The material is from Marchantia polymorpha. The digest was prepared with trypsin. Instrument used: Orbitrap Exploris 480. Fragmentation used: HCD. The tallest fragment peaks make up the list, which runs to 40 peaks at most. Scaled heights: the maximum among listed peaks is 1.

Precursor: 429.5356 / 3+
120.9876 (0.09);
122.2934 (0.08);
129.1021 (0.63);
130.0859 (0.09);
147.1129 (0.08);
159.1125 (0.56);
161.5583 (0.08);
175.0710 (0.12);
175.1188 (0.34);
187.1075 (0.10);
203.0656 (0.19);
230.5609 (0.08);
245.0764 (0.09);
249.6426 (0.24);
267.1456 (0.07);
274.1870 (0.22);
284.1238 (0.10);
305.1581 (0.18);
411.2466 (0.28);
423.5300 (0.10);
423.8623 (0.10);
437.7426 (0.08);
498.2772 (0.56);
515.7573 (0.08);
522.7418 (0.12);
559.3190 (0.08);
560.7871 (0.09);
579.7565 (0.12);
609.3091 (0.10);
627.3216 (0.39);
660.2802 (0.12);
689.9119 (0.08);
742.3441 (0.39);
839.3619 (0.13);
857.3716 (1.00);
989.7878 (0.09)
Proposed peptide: KDSVDDESHVR - 99%
Modifications: none
Mass error: -3.8 ppm
Matched intensity: 73%
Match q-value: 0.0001
Ions assigned: {"175.1188": "y1", "274.1870": "y2", "411.2466": "y3", "498.2772": "y4", "249.6426": "y4++", "627.3216": "y5", "742.3441": "y6", "857.3716": "y7", "579.7565": "y10++", "660.2802": "b6", "609.3091": "y5-H2O", "305.1581": "y5-H2O++", "839.3619": "y7-H2O", "423.5300": "parent-H2O+++", "423.8623": "parent-NH3+++", "159.1125": "int. SV-CO", "175.0710": "int. DS-CO", "187.1075": "int. SV", "203.0656": "int. DS", "245.0764": "int. DE"}